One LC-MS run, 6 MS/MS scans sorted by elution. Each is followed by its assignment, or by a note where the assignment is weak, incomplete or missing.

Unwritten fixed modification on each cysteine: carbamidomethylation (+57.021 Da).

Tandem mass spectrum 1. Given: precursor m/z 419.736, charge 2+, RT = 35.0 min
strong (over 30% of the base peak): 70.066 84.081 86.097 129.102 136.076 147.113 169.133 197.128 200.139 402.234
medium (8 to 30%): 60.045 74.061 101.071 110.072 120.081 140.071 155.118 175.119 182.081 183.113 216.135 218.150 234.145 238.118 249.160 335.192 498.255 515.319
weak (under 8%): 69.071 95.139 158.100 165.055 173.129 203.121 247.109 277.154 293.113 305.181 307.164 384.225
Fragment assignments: 60.045 = S immonium, 74.061 = T immonium, 84.081 = K-17 immonium, 86.097 = L/I immonium, 129.102 = y1-18, 136.076 = Y immonium, 147.113 = y1, 200.139 = a2, 216.135 = y2-18, 234.145 = y2, 335.192 = y3, 498.255 = y4
Peptide call: NILYTSK, 75%
Measured neutral mass: 837.457 Da

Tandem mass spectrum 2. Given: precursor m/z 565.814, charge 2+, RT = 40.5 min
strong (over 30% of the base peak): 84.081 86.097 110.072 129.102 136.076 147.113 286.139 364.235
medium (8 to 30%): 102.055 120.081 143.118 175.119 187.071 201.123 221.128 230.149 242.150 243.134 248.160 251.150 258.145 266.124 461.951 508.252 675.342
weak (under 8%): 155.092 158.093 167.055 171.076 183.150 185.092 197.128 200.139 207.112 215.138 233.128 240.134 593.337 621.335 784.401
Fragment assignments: 84.081 = K-17 immonium, 86.097 = L/I immonium, 102.055 = E immonium, 110.072 = H immonium, 129.102 = y1-18, 136.076 = Y immonium, 147.113 = y1, 230.149 = y2-18, 248.160 = y2, 266.124 = b2, 508.252 = b4, 593.337 = a5, 621.335 = b5, 784.401 = b6
Peptide call: HQLELYVTK, 85%
Calculated mass: 1129.6132 Da
Bonds covered: 6 of 8
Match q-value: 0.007
Protein: Protein SRN2 (SRN2, Q99176)
Measured neutral mass: 1129.613 Da

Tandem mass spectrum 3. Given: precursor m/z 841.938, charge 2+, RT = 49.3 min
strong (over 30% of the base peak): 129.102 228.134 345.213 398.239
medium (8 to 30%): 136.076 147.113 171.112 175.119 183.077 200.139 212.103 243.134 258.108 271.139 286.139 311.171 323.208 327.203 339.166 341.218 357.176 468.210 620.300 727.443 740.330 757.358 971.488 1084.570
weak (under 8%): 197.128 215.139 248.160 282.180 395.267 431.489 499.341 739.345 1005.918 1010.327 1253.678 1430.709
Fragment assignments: 129.102 = y1-18, 147.113 = y1, 183.077 = b2-18, 228.134 = int. AGV, 258.108 = b3, 286.139 = int. GVE, 339.166 = b4-18, 357.176 = b4, 468.210 = b5-18, 620.300 = y6, 739.345 = y7-18, 740.330 = y7-17, 757.358 = y7, 971.488 = y9, 1084.570 = y10
Peptide call: EAGVELITLHGSQNSK, 90%
Calculated mass: 1681.8635 Da
Bonds covered: 7 of 15
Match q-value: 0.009
Protein: eIF-2-alpha kinase activator GCN1 (GCN1, P33892)
Measured neutral mass: 1681.861 Da

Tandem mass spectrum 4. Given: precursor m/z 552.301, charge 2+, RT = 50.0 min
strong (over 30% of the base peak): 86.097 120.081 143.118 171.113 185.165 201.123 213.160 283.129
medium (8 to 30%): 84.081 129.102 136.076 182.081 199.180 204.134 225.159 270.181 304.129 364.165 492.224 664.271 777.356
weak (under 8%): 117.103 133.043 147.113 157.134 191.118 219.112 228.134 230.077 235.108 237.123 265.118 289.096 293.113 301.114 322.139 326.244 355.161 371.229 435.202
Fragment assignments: no ion series assigned
Peptide call: no confident match
Measured neutral mass: 1102.587 Da

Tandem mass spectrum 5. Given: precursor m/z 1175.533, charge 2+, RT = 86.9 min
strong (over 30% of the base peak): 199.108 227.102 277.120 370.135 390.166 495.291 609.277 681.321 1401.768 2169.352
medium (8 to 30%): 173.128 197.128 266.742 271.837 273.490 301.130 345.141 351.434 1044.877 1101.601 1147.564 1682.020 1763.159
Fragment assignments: no ion series assigned
Peptide call: no peptide assigned
Measured neutral mass: 2349.051 Da

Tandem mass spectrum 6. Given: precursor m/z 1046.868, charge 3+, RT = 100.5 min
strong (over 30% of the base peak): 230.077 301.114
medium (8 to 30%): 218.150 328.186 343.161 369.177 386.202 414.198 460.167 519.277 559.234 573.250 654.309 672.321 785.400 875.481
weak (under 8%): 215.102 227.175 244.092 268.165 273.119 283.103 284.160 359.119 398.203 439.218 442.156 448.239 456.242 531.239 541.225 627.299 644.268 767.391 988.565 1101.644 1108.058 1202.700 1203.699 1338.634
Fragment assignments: no ion series assigned
Peptide call: no confident match
Measured neutral mass: 3137.582 Da

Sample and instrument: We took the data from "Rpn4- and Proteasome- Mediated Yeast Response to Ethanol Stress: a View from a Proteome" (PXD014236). The sample originates from Saccharomyces cerevisiae. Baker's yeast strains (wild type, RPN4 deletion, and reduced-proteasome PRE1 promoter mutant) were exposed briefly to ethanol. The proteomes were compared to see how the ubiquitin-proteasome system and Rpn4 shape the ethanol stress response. Cleavage enzyme: trypsin. Tandem mass spectra were obtained on Q Exactive HF.